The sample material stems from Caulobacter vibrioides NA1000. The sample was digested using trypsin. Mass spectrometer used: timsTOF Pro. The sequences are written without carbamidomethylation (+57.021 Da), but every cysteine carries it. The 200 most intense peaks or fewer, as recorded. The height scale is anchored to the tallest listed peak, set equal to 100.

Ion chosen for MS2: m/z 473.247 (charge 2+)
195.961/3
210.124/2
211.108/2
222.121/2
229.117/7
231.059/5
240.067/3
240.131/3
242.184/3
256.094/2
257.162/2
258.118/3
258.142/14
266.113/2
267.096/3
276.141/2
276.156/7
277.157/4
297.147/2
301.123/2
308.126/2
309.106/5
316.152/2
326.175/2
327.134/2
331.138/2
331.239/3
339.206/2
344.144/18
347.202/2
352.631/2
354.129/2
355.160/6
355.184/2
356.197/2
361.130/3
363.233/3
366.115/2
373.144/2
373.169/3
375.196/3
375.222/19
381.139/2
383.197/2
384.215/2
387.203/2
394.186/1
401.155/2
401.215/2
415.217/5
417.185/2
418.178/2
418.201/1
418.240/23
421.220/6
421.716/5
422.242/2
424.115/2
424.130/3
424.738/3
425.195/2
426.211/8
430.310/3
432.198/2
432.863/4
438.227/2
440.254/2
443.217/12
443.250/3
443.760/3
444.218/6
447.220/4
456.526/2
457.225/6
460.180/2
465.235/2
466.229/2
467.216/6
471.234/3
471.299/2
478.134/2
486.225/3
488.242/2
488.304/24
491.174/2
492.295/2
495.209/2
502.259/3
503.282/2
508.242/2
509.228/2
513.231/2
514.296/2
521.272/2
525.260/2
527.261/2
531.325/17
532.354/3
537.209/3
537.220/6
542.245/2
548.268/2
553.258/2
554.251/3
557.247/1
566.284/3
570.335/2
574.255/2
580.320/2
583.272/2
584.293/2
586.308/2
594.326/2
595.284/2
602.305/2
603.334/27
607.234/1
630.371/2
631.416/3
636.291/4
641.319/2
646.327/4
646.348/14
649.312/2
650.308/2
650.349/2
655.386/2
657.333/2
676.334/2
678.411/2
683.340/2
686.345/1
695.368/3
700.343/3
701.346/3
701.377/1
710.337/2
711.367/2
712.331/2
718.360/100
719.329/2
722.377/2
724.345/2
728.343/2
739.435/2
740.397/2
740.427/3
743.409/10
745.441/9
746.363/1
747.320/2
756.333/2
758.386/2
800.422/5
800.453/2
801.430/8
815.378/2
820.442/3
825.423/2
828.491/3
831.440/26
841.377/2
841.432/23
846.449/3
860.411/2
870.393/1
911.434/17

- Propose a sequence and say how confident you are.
  NLDDLVEK, probability 99%

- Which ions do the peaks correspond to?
  210.124: b2-H2O, 211.108: b2-NH3, 258.142: y2-H2O, 276.156: y2, 344.144: int(LDD), 375.222: y3, 457.225: int(LDDL), 488.304: y4, 553.258: b5-H2O, 554.251: b5-NH3, 586.308: y5-NH3, 603.334: y5, 700.343: y6-H2O, 718.360: y6, 831.440: y7

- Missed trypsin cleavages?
  None present.

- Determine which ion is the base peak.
  The peak at m/z 718.360 belongs to y6, i.e. the last 6 residues (DDLVEK), charge 1+.

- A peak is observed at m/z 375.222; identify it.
  m/z 375.222 is labelled y3, which refers to the last 3 residues (VEK), charge 1+.

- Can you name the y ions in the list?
  y2, y3, y4, y5, y6 and y7.